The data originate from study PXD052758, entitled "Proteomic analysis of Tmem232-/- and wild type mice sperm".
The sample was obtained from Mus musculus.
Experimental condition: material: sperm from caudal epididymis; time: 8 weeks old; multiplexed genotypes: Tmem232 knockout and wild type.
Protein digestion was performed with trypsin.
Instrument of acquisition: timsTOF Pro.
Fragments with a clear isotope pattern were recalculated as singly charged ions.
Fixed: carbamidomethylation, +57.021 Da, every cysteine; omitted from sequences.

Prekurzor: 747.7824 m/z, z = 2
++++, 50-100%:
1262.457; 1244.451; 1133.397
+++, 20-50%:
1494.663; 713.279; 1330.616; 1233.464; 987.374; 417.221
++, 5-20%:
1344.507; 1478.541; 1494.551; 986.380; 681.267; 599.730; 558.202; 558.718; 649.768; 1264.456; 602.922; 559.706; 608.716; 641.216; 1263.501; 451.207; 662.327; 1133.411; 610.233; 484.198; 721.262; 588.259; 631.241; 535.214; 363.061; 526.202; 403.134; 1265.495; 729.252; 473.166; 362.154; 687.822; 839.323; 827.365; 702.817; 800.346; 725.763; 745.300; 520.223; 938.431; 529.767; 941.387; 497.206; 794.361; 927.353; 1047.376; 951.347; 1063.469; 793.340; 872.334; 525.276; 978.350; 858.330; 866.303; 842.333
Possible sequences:
* GSSQHTDSGEM[Oxidation]EVD (very strong)
PTMs: oxidation on M11 | Molecular formula: C56H87N17O29S | Monoisotopic mass: 1493.5576 Da | Share of listed intensity explained: 35% | Bonds covered: 6 of 13 | Residues whose order the peaks leave open: G1-H5, T6-D7, S8-E10
Identified fragments: y3 (362.154), b5 (497.206), b11-H2O++ (558.202), b13++ (681.267), b7 (713.279), b9-H2O (839.323), b10 (986.380), b11 (1133.411), b12-H2O (1244.451), b12 (1262.457), b13-NH3 (1344.507), prec (1494.551)